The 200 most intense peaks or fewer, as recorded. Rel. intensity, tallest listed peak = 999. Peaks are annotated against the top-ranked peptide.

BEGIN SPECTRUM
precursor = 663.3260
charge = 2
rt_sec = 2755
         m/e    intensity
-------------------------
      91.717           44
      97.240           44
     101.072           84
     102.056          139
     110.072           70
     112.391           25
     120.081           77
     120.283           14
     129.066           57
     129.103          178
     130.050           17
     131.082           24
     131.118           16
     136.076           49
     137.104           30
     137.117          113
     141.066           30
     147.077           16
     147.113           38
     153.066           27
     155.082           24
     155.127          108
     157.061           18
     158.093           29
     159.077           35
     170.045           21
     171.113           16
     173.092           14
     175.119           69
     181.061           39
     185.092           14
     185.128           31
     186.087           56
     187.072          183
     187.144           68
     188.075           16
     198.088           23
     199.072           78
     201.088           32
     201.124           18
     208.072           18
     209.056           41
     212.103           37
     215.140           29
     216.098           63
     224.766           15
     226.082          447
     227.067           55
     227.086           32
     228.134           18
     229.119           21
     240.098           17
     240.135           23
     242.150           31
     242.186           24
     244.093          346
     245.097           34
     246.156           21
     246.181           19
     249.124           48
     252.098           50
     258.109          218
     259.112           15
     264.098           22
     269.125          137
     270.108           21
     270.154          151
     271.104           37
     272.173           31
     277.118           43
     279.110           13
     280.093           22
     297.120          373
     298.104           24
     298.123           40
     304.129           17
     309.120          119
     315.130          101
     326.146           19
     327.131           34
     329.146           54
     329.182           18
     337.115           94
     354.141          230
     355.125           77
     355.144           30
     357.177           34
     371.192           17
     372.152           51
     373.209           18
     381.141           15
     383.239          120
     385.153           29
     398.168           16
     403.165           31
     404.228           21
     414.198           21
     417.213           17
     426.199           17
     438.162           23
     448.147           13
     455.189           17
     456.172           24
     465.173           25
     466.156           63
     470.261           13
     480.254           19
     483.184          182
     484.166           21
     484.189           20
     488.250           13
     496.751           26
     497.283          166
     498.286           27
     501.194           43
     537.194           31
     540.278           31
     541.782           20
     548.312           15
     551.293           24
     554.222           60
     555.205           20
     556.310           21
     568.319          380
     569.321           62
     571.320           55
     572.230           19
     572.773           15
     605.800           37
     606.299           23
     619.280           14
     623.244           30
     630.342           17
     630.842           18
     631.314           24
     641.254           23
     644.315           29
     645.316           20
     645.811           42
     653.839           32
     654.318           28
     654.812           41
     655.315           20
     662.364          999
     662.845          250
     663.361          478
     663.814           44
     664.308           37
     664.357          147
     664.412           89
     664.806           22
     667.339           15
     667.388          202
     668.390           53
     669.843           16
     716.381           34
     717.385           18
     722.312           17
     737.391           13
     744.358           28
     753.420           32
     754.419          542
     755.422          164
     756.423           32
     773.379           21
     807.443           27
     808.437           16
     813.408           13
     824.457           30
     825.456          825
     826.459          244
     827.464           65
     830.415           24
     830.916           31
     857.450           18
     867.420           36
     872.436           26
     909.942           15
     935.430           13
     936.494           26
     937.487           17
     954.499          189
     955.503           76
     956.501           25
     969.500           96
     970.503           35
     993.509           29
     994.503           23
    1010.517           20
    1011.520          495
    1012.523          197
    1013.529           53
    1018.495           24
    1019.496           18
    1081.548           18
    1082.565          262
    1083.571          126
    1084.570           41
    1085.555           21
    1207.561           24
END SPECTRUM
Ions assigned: 101.072: internal AG-28, 102.056: a1, 129.066: internal AG, 131.082: internal AS-28, 137.117: y1-18, 141.066: internal AS-18, 155.127: y1, 158.093: internal NA-28, 159.077: internal AS, 171.113: internal VA, 173.092: internal EA-28, 186.087: internal NA, 187.072: internal GE, 188.075: internal GE isotope, 201.088: internal EA, 201.124: internal LD-28, 216.098: a2, 226.082: b2-18, 227.067: b2-17, 227.086: b2-18 isotope, 228.134: internal NL, 229.119: internal LD, 240.098: internal AGE-18, 244.093: b2, 245.097: b2 isotope, 258.109: internal AGE, 259.112: internal AGE isotope, 270.154: y2, 297.120: b3-18, 298.104: b3-17, 298.123: b3-18 isotope, 315.130: b3, 329.146: internal AGEA, 329.182: internal ASVA, 354.141: b4-18, 355.125: b4-17, 355.144: b4-18 isotope, 372.152: b4, 383.239: y3, 404.228: y8-18^2+, 414.198: internal ANLD, 480.254: y4-17, 483.184: b5-18, 484.166: b5-17, 484.189: b5-18 isotope, 497.283: y4, 498.286: y4 isotope, 501.194: b5, 541.782: y11^2+, 551.293: y5-17, 554.222: b6-18, 555.205: b6-17, 568.319: y5, 569.321: y5 isotope, 572.230: b6, 641.254: b7-18, 654.318: precursor-18^2+, 654.812: precursor-17^2+, 655.315: precursor-17^2+ isotope, 667.388: y6, 668.390: y6 isotope, 737.391: y7-17, 754.419: y7, 755.422: y7 isotope, 756.423: y7 2nd isotope, 807.443: y8-18, 808.437: y8-17, 825.456: y8, 826.459: y8 isotope, 827.464: y8 2nd isotope, 936.494: y9-18, 954.499: y9, 955.503: y9 isotope, 956.501: y9 2nd isotope, 993.509: y10-18, 994.503: y10-18 isotope, 1011.520: y10, 1012.523: y10 isotope, 1013.529: y10 2nd isotope, 1082.565: y11, 1083.571: y11 isotope, 1084.570: y11 2nd isotope
Top hit: ENAGEASVANLDK(+8) - high
Mods: a heavy SILAC label on K13 | Elemental formula: C47[13C]6H88N14[15N]2O23 | Mass error: +1.8 ppm | Matched intensity: 60% | Backbone bonds with an ion: 11 of 12 | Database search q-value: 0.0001 | Protein: Succinate dehydrogenase [ubiquinone] flavoprotein subunit, mitochondrial (SdhA, Q94523) | Protein positions: 484-496

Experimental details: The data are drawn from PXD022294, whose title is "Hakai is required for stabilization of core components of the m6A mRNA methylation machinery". Source species: Drosophila melanogaster. The sample: strain: S2R+; material: cells; silac mix: Hakai knockdown (heavy) vs lacZ control knockdown (light), forward. Digestion was done with trypsin. Instrument = Q Exactive Plus; fragmentation = HCD.